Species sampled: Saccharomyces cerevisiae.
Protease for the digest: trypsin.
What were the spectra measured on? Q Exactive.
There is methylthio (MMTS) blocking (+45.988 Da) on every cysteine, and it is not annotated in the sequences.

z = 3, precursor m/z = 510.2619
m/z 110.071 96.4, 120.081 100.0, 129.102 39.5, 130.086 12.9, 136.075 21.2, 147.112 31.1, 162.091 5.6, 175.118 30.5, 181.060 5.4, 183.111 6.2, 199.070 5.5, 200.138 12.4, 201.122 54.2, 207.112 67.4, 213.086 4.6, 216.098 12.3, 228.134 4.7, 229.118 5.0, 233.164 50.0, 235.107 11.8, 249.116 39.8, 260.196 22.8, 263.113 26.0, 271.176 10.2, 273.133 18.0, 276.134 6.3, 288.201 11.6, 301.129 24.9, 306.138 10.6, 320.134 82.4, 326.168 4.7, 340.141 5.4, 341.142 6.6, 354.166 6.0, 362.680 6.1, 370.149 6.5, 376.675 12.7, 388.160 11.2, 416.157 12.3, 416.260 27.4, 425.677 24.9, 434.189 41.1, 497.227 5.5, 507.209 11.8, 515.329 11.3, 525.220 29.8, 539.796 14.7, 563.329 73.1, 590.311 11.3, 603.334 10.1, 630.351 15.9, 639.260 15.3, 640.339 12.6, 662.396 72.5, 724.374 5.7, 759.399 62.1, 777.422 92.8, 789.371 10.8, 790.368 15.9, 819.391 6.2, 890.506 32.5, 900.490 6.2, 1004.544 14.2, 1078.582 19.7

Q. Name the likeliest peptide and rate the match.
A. HYSHNLDVFQLR, 99%

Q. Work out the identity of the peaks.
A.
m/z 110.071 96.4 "immonium H", 120.081 100.0 "immonium F", 129.102 39.5 "unassigned", 130.086 12.9 "unassigned", 136.075 21.2 "immonium Y", 147.112 31.1 "unassigned", 162.091 5.6 "unassigned", 175.118 30.5 "y1", 181.060 5.4 "unassigned", 183.111 6.2 "unassigned", 199.070 5.5 "unassigned", 200.138 12.4 "internal NL-CO", 201.122 54.2 "internal LD-CO", 207.112 67.4 "unassigned", 213.086 4.6 "unassigned", 216.098 12.3 "unassigned", 228.134 4.7 "internal NL", 229.118 5.0 "internal LD", 233.164 50.0 "unassigned", 235.107 11.8 "unassigned", 249.116 39.8 "unassigned", 260.196 22.8 "unassigned", 263.113 26.0 "b4 2+", 271.176 10.2 "y2-NH3", 273.133 18.0 "a2", 276.134 6.3 "internal FQ", 288.201 11.6 "y2", 301.129 24.9 "b2", 306.138 10.6 "unassigned", 320.134 82.4 "b5 2+", 326.168 4.7 "unassigned", 340.141 5.4 "unassigned", 341.142 6.6 "unassigned", 354.166 6.0 "unassigned", 362.680 6.1 "unassigned", 370.149 6.5 "b3-H2O", 376.675 12.7 "b6 2+", 388.160 11.2 "b3", 416.157 12.3 "unassigned", 416.260 27.4 "y3", 425.677 24.9 "b7-NH3 2+", 434.189 41.1 "b7 2+", 497.227 5.5 "a4", 507.209 11.8 "b4-H2O", 515.329 11.3 "unassigned", 525.220 29.8 "b4", 539.796 14.7 "unassigned", 563.329 73.1 "y4", 590.311 11.3 "unassigned", 603.334 10.1 "unassigned", 630.351 15.9 "unassigned", 639.260 15.3 "b5", 640.339 12.6 "unassigned", 662.396 72.5 "y5", 724.374 5.7 "unassigned", 759.399 62.1 "unassigned", 777.422 92.8 "y6", 789.371 10.8 "unassigned", 790.368 15.9 "unassigned", 819.391 6.2 "unassigned", 890.506 32.5 "y7", 900.490 6.2 "unassigned", 1004.544 14.2 "y8", 1078.582 19.7 "unassigned"